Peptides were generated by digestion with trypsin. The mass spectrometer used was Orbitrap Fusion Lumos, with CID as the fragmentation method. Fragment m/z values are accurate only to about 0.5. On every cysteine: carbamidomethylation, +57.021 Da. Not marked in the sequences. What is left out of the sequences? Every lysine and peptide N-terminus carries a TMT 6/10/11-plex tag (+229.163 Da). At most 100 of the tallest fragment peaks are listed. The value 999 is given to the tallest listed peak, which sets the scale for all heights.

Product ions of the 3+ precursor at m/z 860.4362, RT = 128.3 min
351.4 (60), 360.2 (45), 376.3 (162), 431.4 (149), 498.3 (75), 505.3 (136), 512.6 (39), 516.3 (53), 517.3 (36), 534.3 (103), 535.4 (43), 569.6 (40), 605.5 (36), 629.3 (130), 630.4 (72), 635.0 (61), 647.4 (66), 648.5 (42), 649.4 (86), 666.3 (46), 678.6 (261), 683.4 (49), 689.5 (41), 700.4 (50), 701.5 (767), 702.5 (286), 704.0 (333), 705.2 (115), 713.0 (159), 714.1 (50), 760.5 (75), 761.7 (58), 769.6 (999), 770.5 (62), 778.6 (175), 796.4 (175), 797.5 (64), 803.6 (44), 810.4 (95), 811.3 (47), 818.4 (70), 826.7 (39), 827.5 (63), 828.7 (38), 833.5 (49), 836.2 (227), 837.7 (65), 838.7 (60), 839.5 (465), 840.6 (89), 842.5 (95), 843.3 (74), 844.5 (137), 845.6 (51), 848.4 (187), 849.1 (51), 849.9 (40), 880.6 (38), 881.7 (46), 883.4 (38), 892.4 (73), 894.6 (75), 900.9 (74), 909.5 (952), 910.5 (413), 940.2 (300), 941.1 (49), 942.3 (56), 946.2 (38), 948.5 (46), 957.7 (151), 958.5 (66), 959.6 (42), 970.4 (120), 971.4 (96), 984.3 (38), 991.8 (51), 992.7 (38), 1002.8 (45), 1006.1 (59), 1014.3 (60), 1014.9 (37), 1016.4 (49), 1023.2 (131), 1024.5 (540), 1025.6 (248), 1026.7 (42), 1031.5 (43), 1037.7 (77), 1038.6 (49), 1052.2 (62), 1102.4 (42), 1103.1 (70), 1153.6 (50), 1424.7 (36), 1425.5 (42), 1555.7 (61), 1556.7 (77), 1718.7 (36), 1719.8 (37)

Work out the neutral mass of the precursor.
2578.287 Da, calculated as (m/z − 1.00728) × 3.

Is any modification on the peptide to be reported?
Negative.

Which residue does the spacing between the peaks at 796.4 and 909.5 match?
Peak-to-peak difference 113.1; matches leucine or isoleucine (L/I), residue mass 113.1.

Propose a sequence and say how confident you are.
SCTAFLPFDSSLYCPVEK - almost certain, 99%

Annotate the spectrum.
- y1, 376.3
- y5^2, 431.4
- y2, 505.3
- b9^2, 635.0
- b4, 649.4
- b10^2, 678.6
- y4-H2O, 683.4
- y4, 701.5
- y4+i, 702.5
- b11-H2O^2, 713.0
- b12-H2O^2, 769.6
- b12^2 or y11-H2O^2, 778.6
- b5, 796.4
- b5+i, 797.5
- y12^2, 836.2
- y5-NH3, 844.5
- y5-NH3+i, 845.6
- b6, 909.5
- b6+i, 910.5
- b14^2, 940.2
- y6, 1024.5
- y6+i, 1025.6
- y16^2, 1052.2
- b8, 1153.6
- b11-H2O, 1424.7

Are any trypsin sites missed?
Zero.

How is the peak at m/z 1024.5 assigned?
Ion y6 is the peak at m/z 1024.5: the last 6 residues (YCPVEK), charge 1+.